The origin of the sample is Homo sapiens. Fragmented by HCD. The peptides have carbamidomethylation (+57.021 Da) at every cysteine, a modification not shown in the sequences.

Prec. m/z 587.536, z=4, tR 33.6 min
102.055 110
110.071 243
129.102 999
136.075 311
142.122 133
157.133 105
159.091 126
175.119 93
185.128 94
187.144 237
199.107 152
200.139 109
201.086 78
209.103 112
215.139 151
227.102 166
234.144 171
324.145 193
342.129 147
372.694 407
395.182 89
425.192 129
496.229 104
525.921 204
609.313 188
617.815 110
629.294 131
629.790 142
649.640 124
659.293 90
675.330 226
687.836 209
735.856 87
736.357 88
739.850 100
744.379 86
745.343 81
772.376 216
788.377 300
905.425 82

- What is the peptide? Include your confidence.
  LTWHAYPEDAENKEKETAKS
Probability: 0.99

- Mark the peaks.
  234.144 y_2
617.815 y_11 2+
675.330 y_12 2+
739.850 y_13 2+
788.377 y_14 2+
525.921 y_14 3+
905.425 y_16 2+
649.640 y_17 3+
745.343 y_19 3+
215.139 b_2
609.313 b_5
772.376 b_6
187.144 a_2
744.379 a_6
199.107 PE-CO internal
200.139 AK internal
201.086 AE internal
209.103 HA internal
227.102 PE internal
324.145 WH internal
342.129 PED internal
395.182 WHA internal
425.192 TWH internal
496.229 TWHA internal
102.055 immonium E
110.071 immonium H
136.075 immonium Y
159.091 immonium W